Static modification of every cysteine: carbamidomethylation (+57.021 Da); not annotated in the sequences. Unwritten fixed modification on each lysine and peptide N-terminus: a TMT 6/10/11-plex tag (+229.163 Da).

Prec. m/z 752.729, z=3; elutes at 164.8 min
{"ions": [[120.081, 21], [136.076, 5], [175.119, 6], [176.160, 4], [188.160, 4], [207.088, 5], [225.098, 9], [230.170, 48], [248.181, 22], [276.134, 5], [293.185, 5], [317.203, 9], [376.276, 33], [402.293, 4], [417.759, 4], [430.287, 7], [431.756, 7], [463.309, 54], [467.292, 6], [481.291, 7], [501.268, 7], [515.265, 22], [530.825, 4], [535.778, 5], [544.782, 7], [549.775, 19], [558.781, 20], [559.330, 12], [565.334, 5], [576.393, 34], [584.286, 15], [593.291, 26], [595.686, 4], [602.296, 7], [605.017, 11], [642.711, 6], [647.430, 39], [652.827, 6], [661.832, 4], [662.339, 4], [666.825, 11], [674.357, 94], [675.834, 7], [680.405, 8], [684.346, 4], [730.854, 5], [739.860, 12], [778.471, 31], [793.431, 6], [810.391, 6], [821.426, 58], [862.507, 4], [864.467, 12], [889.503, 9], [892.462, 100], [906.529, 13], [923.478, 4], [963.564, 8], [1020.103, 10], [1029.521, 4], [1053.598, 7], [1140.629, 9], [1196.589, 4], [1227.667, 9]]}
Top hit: SIEDFAHSSFQMALSK [99%]
Elemental formula: C95[13C]8H160N22[15N]2O30S; Theoretical neutral mass: 2255.1662 Da; Share of listed intensity explained: 80%; Organism: Homo sapiens
Ions assigned:
| m/z | ion |
|---|---|
| 892.462 | b6 |
| 674.357 | b4 |
| 821.426 | b5 |
| 463.309 | y2 |
| 230.170 | whole tag |
| 647.430 | y4 |
| 576.393 | y3 |
| 376.276 | y1 |
| 778.471 | y5 |
| 593.291 | b9-18^2 |
| 515.265 | b7^2 |
| 120.081 | F immonium |
| 558.781 | b8^2 |
| 549.775 | b8-18^2 |
| 906.529 | y6 |
| 739.860 | b11^2 |
| 559.330 | b3 |
| 864.467 | a6 |
| 666.825 | b10-18^2 |
| 225.098 | internal-HS |
| 1227.667 | y9 |
| 1140.629 | y8 |
| 317.203 | b1 |
| 889.503 | y6-17 |
| 430.287 | b2 |
| 602.296 | b9^2 |
| 1053.598 | y7 |
| 675.834 | b10^2 |
| 793.431 | a5 |
| 276.134 | internal-FQ |
| 207.088 | internal-HS-18 |
| 730.854 | b11-18^2 |
| 402.293 | a2 |
| 1029.521 | b7 |

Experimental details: The sample comes from Homo sapiens. Experimental condition: material: lung tissue; clinical group: never-smoker lung adenocarcinoma without EGFR or ALK alteration; extract: tryptic peptides, high-pH reversed-phase fraction, global proteome; fraction: 24. The protein sample was treated with trypsin for digestion. Spectra were acquired by HCD fragmentation; the instrument was Q Exactive.